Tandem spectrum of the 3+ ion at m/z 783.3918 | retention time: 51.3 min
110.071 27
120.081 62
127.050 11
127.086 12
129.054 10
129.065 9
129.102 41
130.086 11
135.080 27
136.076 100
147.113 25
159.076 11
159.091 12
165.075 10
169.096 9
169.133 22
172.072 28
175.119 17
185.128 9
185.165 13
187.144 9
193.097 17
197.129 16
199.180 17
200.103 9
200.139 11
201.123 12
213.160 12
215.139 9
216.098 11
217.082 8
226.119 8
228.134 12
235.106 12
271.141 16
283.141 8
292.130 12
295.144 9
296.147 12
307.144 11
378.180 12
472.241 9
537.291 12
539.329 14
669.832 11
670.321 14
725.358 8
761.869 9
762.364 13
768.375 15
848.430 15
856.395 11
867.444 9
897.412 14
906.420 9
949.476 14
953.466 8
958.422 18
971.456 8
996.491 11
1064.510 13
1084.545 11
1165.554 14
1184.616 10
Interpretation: [Carbamidomethyl]-SAQFEHTLLVTDTGC[Carbamidomethyl]EILTR [15%]; SAQFEH[Carbamidomethyl]TLLVTDTGC[Carbamidomethyl]EILTR [15%]; SAQFE[Carbamidomethyl]HTLLVTDTGC[Carbamidomethyl]EILTR [5%]; none of these [65%]
The peaks do not settle the modification site.
Peaks accounted for (best match): 175.119 (y1) | 848.430 (y7) | 949.476 (y8) | 1064.510 (y9) | 1165.554 (y10) | 216.098 (b2) | 971.456 (b8) | 1084.545 (b9) | 110.071 (immonium H) | 120.081 (immonium F)

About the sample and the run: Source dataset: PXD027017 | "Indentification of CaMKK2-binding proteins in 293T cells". The sample analysed here came from Homo sapiens. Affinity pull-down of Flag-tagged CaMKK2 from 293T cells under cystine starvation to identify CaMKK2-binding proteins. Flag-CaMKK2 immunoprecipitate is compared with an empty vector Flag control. Experimental condition: strain: HEK293T; material: cells; genotype: Flag empty vector; treatment: pull-down control (Flag empty vector); extract: anti-Flag immunoprecipitate. Cleavage enzyme: trypsin. Fragmentation by HCD; spectra measured on Q Exactive.